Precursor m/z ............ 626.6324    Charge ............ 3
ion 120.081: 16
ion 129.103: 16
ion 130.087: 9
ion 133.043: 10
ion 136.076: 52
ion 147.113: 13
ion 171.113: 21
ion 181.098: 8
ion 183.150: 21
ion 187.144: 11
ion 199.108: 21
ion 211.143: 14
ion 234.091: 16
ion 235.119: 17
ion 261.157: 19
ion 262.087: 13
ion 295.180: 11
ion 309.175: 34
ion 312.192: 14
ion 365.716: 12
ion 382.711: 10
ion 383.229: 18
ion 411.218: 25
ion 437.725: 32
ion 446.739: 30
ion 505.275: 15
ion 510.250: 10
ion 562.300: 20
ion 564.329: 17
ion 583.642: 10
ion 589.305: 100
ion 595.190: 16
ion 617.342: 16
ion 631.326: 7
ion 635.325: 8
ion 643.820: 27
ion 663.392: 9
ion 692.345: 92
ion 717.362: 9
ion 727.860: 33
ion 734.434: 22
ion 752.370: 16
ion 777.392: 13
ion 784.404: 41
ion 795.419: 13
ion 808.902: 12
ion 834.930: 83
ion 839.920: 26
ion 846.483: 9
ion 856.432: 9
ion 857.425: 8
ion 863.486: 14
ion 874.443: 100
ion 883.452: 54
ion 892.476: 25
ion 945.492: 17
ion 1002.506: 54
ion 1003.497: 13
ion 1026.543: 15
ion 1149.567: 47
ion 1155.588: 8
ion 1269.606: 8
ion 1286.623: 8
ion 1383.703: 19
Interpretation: C[Carbamidomethyl]TIAYNEYEAVFNRK
Match confidence: 99%
Elemental formula: C83H124N22O26S
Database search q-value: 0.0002
Protein: DNA, SC005 (AO090005000386, Q2USK9)
Protein positions: 240-254
Organism: Aspergillus oryzae
Precursor neutral mass: 1876.875 Da
Fragment assignments:
| m/z | ion |
|---|---|
| 120.081 | imm. F |
| 129.103 | y(1)-H2O |
| 130.087 | y(1)-NH3 |
| 133.043 | a(1) |
| 136.076 | imm. Y |
| 147.113 | y(1) |
| 234.091 | a(2) |
| 262.087 | b(2) |
| 564.329 | y(4) |
| 635.325 | y(10) 2+ |
| 663.392 | y(5) |
| 734.434 | y(6) |
| 752.370 | y(12) 2+ |
| 808.902 | y(13) 2+ |
| 863.486 | y(7) |
| 1026.543 | y(8) |
| 1155.588 | y(9) |
Apparently also in the isolation window: IPTLAPHFGAPSQGPFNK (3+, m/z 627.00): b(2) 211.143, y(2) 261.157, b(3) 312.192, y(5) 562.300, y(7) 777.392, y(8) 874.443, y(10) 1002.506, y(11) 1149.567

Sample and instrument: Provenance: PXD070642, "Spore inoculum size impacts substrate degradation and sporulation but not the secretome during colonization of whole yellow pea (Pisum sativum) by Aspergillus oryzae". Species listed for the study: Lathyrus oleraceus and Aspergillus oryzae RIB40. The sample: material: aqueous extract of colonized pea; time: 7 days; medium: whole yellow pea (solid-state fermentation). Protease: trypsin. The peptides were measured on Orbitrap Exploris 480.